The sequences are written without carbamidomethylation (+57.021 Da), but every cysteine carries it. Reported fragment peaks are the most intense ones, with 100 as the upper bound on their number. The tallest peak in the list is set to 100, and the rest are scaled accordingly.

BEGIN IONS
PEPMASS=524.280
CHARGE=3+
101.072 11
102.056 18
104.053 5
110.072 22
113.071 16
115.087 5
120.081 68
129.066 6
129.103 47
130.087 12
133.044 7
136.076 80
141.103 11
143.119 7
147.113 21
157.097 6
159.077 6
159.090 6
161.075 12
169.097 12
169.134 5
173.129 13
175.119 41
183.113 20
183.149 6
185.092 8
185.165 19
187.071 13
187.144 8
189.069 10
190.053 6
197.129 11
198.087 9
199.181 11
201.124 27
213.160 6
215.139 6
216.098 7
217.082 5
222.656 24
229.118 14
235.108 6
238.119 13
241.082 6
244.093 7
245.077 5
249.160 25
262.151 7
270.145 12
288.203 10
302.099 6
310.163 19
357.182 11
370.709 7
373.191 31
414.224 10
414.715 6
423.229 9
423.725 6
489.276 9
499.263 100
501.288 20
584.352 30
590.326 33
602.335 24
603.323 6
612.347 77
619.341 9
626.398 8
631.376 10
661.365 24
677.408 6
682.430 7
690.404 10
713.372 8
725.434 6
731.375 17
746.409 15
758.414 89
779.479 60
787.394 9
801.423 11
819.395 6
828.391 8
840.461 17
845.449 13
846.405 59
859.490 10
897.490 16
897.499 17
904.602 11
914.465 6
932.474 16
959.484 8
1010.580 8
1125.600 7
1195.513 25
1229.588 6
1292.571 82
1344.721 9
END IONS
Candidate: LRNDILDETK(+226.08)K - 90%
Modifications: biotinylation on K10 | Monoisotopic mass: 1569.8185 Da | Bond coverage: 7 of 10 | Source protein: Cilia- and flagella-associated protein 36 (Tb10.70.1130, Q38B23) | Organism: Trypanosoma brucei
Ions assigned: Imm-E (102.056) | y1-H2O (129.103) | y1-NH3 (130.087) | y1 (147.113) | y4-H2O++ (357.182) | b4 (499.263) | y2 (501.288) | a5 (584.352) | y3 (602.335) | b5 (612.347) | y4-H2O (713.372) | b6 (725.434) | y4 (731.375) | y5-H2O (828.391) | b7 (840.461) | y5 (846.405) | y6 (959.484)

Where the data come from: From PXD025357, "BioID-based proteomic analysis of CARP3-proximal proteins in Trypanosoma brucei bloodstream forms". Material from Trypanosoma brucei was analysed. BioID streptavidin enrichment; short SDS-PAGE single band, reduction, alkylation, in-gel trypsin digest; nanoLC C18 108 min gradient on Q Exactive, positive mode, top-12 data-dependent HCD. The sample: material: cells; time: bloodstream form. Proteins were digested with trypsin. What were the spectra measured on? Q Exactive. Fragments with a clear isotope pattern were recalculated as singly charged ions.